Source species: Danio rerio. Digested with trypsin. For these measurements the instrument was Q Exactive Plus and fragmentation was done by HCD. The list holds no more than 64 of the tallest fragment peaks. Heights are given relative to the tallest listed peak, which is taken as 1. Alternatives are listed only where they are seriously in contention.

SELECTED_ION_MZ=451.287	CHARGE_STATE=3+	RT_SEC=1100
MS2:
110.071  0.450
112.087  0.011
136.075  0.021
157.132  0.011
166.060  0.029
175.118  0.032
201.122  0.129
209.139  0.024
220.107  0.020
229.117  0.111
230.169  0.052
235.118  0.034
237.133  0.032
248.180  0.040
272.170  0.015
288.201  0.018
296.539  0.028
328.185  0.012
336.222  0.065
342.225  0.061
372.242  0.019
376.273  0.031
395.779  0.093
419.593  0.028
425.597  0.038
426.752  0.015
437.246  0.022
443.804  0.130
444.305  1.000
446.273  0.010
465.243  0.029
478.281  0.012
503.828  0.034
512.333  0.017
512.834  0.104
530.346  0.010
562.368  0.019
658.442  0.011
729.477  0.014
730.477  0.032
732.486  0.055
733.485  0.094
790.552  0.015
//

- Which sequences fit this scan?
  DLVHPGK[TMT6plex]K[TMT6plex] (98%)

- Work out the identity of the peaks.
  110.071 → immonium H
201.122 → a2
209.139 → int VH-CO
229.117 → b2
230.169 → whole tag
235.118 → int HP
237.133 → int VH
328.185 → b3
342.225 → y5 3+
376.273 → y1
395.779 → y3 2+
437.246 → a4
444.305 → y4 2+
465.243 → b4
512.333 → int PGK[TMT6plex]
512.834 → y5 2+
562.368 → y6 2+
790.552 → y3